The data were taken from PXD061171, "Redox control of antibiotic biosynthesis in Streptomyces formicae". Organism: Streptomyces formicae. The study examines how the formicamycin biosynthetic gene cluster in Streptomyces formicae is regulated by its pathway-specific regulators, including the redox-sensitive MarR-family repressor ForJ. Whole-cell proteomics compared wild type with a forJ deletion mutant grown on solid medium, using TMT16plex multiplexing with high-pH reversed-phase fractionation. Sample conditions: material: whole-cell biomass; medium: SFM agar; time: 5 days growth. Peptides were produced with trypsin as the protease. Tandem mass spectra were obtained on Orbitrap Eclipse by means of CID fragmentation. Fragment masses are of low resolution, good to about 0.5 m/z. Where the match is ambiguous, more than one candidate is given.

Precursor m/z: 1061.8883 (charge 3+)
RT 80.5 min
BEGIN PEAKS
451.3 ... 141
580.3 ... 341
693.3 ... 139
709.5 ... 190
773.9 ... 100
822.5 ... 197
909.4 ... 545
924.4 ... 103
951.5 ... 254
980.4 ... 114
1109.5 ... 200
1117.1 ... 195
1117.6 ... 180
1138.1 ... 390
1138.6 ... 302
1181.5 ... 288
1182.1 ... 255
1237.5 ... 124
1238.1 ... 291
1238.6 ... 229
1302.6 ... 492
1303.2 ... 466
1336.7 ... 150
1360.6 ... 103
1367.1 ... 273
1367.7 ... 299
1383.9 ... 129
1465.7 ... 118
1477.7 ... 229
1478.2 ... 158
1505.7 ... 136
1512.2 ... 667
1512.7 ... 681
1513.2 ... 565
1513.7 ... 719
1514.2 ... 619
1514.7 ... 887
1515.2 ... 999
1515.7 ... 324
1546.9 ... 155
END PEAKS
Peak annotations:
| m/z | ion |
|---|---|
| 451.3 | y1 |
| 580.3 | b2 or y2 |
| 693.3 | b3 |
| 709.5 | y3 |
| 773.9 | y7 2+ |
| 822.5 | y4 |
| 909.4 | b5 |
| 924.4 | y10 2+ |
| 951.5 | y5 |
| 980.4 | b6 |
| 1109.5 | b7 |
| 1117.1 | b14 2+ |
| 1138.1 | y14 2+ |
| 1181.5 | b15 2+ |
| 1237.5 | b8 |
| 1238.1 | b16 2+ |
| 1302.6 | b17 2+ or y17 2+ |
| 1336.7 | b9 |
| 1360.6 | y18 2+ |
| 1367.1 | b18 2+ |
| 1383.9 | y6 |
| 1465.7 | b10 |
| 1546.9 | y7 |
Call: (+304.21)-C(+57.02)DITDAEQVETAYK(+304.21)EIEEK(+304.21), 99%
Formula: C119[13C]21H226N26[15N]6O48S
Calculated monoisotopic mass: 3182.6475 Da
Precursor error: -1.4 ppm
Bond coverage: 14 of 18
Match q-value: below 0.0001
Precursor neutral mass: 3182.643 Da
Residues whose order the peaks leave open: D2-I3, T4-D5, T11-A12